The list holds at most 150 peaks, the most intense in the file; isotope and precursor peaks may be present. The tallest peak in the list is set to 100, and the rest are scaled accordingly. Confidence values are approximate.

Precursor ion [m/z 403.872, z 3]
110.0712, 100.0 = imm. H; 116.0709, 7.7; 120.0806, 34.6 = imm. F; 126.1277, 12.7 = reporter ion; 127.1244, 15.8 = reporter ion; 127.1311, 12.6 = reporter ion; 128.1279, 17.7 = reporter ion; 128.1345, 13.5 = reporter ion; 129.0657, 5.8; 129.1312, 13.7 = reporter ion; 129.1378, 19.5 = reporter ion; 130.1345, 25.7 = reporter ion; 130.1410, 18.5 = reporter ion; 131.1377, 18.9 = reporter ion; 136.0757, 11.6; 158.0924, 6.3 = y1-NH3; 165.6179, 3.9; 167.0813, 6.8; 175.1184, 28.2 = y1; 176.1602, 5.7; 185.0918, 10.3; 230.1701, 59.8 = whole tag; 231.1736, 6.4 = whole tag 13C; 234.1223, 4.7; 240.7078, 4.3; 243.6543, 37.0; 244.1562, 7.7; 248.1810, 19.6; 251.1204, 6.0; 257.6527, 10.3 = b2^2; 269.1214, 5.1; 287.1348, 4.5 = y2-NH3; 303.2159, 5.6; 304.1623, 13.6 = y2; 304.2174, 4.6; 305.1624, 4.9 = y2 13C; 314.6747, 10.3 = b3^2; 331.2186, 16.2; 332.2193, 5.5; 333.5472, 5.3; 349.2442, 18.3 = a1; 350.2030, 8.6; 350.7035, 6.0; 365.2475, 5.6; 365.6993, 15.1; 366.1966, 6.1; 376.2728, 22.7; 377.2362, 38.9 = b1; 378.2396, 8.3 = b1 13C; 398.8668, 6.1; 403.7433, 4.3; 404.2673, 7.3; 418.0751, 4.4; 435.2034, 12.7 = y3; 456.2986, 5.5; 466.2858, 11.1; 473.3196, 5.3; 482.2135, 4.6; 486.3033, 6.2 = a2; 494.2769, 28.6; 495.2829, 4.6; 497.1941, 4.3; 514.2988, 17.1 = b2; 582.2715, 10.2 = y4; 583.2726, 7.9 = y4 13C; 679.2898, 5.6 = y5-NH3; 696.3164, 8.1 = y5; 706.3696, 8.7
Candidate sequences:
* (+229.16)-FHNFMER	0.99
Molecular formula: C52[13C]4H81N14[15N]O13S | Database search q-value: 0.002 | Protein: Inter-alpha-trypsin inhibitor heavy chain H4 (ITIH4, Q14624) | Organism: Homo sapiens | Observed mass: 1208.594 Da | Peptide ends: one end was not made by the enzyme | Residues whose order the peaks leave open: none

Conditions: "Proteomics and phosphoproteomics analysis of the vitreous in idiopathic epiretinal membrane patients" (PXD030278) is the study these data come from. The sample was taken from Homo sapiens. Sample details: material: vitreous humor. Digestion of the proteins employed trypsin. Acquisition: HCD on Orbitrap Exploris 480.